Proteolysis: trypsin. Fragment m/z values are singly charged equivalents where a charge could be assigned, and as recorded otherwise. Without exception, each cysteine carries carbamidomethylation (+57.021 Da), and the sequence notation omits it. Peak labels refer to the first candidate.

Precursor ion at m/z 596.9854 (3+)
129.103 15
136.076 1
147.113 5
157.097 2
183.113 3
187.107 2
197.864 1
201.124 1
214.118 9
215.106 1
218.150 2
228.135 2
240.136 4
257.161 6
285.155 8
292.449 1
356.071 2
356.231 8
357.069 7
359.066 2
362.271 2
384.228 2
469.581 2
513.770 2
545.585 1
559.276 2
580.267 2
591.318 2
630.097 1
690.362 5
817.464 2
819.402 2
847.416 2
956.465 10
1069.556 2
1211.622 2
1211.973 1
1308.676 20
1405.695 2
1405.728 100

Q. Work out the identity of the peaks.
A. a2+ 129.103, y1+ 147.113, b2+ 157.097, y2-NH3+ 201.124, b3+ 214.118, y2+ 218.150, VGA internal 228.135, PAA internal 240.136, a4+ 257.161, b4+ 285.155, a5+ 356.231, b5+ 384.228, precursor-NH3+++ 591.318, y7+ 690.362, y8+ 819.402, y9+ 956.465, y10+ 1069.556, y12+ 1211.622, y13+ 1308.676, y14+ 1405.728

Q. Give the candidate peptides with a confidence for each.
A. GVGAVPPAAIHEGAICAAK [0.99]

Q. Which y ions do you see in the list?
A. y1, y2, y7, y8, y9, y10, y12, y13 and y14.

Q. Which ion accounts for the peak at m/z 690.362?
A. m/z: 690.362 | Ion: y7+ | Description: the last 7 residues (GAICAAK), charge 1+